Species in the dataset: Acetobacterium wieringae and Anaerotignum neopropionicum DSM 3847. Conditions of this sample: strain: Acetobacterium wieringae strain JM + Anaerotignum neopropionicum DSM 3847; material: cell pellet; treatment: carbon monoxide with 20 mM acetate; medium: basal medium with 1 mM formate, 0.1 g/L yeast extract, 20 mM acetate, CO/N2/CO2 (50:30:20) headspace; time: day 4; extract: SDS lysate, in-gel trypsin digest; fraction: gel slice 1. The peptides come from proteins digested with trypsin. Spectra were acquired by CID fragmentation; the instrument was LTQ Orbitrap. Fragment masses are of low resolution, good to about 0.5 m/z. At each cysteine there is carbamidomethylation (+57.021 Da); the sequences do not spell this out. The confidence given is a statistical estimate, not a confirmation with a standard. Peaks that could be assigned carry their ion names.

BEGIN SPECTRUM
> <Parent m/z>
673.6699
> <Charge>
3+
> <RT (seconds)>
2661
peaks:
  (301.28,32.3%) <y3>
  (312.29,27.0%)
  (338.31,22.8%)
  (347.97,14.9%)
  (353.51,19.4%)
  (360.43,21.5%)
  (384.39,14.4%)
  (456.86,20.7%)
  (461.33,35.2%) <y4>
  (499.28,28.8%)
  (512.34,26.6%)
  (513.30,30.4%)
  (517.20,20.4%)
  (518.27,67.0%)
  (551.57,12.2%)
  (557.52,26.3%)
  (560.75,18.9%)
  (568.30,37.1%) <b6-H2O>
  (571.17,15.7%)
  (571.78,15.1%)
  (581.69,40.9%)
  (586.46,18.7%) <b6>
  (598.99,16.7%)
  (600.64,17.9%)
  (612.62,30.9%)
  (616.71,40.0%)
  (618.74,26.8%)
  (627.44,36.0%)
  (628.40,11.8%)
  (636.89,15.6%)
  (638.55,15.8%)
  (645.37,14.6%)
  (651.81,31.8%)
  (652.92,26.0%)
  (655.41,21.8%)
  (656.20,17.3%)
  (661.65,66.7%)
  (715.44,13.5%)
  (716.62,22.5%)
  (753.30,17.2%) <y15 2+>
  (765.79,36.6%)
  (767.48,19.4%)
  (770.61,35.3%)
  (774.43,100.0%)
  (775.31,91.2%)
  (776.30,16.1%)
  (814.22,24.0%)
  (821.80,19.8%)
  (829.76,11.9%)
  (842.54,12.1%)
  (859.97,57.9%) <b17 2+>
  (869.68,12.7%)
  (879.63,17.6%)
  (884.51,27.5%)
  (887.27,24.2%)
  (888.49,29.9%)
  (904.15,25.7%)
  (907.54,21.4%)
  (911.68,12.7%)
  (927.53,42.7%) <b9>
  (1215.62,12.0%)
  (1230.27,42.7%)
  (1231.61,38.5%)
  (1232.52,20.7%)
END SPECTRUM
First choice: MAQAIADILSTDLGSACPGK
ID confidence: probable, 90%
Mods: only the fixed ones; Elemental formula: C84H143N23O30S2; Intensity explained: 14%; Backbone bonds with an ion: 5 of 19; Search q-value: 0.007; Order not shown by the fragments: M1-I5, D7-L9, S10-A16, P18-K20